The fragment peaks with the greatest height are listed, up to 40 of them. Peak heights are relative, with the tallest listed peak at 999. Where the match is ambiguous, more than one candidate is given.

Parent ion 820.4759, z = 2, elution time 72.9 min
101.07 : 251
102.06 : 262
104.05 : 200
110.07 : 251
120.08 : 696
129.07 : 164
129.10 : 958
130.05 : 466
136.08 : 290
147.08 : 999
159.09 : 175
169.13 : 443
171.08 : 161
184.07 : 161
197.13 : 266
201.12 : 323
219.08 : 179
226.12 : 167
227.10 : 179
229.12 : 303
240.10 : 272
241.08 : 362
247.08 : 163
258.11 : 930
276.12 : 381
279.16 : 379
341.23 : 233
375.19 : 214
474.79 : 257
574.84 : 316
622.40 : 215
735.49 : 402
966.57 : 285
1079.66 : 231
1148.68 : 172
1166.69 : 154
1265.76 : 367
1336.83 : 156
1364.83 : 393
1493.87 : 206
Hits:
1) RIAPALISSGISVVEQ: 99%
Molecular formula: C72H126N20O23
Monoisotopic mass: 1638.9305 Da
Precursor error: +4.1 ppm
Backbone bonds with an ion: 9 of 15
Protein match: Gamma-enolase (Eno2, P17183)
Annotation: y1 (147.08), y2 (276.12), y3 (375.19), b3 (341.23), b6 (622.40), b7 (735.49), b10 (966.57), b11 (1079.66), b12 (1166.69), b13 (1265.76), b14 (1364.83), b15 (1493.87), y1-18 (129.07), y1-17 (130.05), y2-18 (258.11), b10-18(2+) (474.79), b12-18 (1148.68), b12-18(2+) (574.84), a14 (1336.83), int. IS (201.12), int. VE (229.12), Imm-Q (101.07), Imm-E (102.06)

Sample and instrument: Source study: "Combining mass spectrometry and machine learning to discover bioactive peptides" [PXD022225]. The sample derives from Mus musculus. Conditions of this sample: material: brain; strain: C57BL/KS; genotype: Lepr db/+; health: lean control; time: age 15 weeks. The peptides went into the measurement without being digested by a protease. Ion dissociation was performed by HCD.